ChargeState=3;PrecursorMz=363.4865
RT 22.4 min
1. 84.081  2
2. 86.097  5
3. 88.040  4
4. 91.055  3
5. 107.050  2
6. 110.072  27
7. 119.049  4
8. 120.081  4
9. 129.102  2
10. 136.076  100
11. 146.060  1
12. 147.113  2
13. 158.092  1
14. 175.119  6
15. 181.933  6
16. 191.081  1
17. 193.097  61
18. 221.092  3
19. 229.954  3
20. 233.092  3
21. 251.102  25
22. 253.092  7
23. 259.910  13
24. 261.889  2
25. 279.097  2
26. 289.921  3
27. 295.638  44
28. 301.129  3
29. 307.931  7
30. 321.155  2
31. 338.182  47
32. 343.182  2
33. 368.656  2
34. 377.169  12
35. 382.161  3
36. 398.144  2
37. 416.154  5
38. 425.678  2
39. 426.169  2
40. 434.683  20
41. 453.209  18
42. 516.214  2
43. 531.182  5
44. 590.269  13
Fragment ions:
175.119  y1+
338.182  y2+
453.209  y3+
590.269  y4+
295.638  y4++
377.169  y5++
434.683  y6++
516.214  y7++
221.092  b2+
158.092  y1-NH3+
321.155  y2-NH3+
368.656  y5-NH3++
425.678  y6-H2O++
426.169  y6-NH3++
193.097  a2+
251.102  int YD-CO
253.092  int HN(deam)
279.097  int YD
301.129  int YH
416.154  int DYH
531.182  int DYHN(deam)
88.040  immonium D
110.072  immonium H
136.076  immonium Y
Putative peptide: GYDYHN(deam)YR, probability 99%
PTMs: deamidation on N6
Molecular formula: C49H61N13O16
Cleavages seen: 7 of 7
Neutral mass: 1087.438 Da
Order not shown by the fragments: none

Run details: Organism of origin: Homo sapiens. Recorded for this sample: material: peripheral blood mononuclear cell nuclear extract; treatment: none (nuclear proteome); extract: nuclear extract, FASP digest; method: label-free, SAX fractionation; fraction: SAX pH 4. Method used for fragmentation: HCD.